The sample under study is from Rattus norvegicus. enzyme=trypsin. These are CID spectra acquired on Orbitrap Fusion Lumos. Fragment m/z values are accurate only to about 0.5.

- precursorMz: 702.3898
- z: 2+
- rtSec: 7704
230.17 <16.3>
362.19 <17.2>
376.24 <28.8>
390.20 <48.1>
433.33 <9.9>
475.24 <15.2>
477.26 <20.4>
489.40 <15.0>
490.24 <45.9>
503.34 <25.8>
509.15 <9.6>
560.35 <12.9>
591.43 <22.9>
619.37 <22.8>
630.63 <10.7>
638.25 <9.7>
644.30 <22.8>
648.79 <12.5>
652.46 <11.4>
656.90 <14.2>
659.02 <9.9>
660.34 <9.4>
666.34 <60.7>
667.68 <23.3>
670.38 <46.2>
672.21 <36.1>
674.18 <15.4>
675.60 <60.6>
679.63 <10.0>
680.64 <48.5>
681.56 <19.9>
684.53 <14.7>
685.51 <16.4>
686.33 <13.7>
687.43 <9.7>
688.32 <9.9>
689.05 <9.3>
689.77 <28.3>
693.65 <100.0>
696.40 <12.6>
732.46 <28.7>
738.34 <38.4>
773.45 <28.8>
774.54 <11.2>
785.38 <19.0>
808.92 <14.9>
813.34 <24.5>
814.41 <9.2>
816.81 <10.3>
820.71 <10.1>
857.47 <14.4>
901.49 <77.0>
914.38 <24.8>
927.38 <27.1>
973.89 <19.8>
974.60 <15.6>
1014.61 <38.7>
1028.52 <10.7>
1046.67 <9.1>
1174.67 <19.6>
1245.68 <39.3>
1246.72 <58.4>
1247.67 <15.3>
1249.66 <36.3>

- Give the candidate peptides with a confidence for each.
  [+229.1629]-C[+57.0215]IYFNTK[+229.1629]
Reliability: high, 99%
Other candidates: none in contention

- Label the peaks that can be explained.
  376.24 → y1
477.26 → y2
591.43 → y3
738.34 → y4
901.49 → y5
1014.61 → y6
390.20 → b1
503.34 → b2
666.34 → b3
813.34 → b4
927.38 → b5
1028.52 → b6
362.19 → a1
475.24 → a2
638.25 → a3
785.38 → a4
693.65 → prec-18^2+
814.41 → b4 13C

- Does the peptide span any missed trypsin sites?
  It has none.